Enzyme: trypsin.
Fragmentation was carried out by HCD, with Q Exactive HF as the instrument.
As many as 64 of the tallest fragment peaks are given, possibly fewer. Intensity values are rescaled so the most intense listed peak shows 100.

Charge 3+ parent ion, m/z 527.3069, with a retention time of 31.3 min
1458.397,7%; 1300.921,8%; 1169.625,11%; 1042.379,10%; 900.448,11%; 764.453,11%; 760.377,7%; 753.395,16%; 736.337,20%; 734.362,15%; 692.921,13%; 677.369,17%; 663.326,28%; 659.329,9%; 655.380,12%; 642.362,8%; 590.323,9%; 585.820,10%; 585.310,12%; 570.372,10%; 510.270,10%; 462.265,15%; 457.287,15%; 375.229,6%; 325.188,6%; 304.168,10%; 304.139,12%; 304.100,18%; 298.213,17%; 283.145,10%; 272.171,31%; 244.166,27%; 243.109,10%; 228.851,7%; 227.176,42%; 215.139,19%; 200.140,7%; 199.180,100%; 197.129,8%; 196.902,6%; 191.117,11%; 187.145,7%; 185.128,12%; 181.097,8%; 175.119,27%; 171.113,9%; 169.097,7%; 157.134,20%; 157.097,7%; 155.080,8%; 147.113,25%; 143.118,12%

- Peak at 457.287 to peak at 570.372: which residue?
  The spacing of 113.085 matches leucine or isoleucine (L/I), whose residue mass is 113.084.

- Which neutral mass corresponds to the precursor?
  A neutral mass of 1578.899 Da follows from (m/z − 1.00728) × 3.

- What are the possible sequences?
  LLALYNQGHIK[Carbamidomethyl]PR
Estimated confidence: 0.90

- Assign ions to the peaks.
  175.119 [y1], 199.180 [a2], 227.176 [b2], 272.171 [y2], 298.213 [b3], 457.287 [y3], 570.372 [y4], 585.310 [y9 2+], 677.369 [y11 2+], 764.453 [y6], 1169.625 [y9]

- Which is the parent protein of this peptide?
  Synaptic vesicle membrane protein VAT-1 homolog (VAT1, F1MUP9), residues 354 to 366.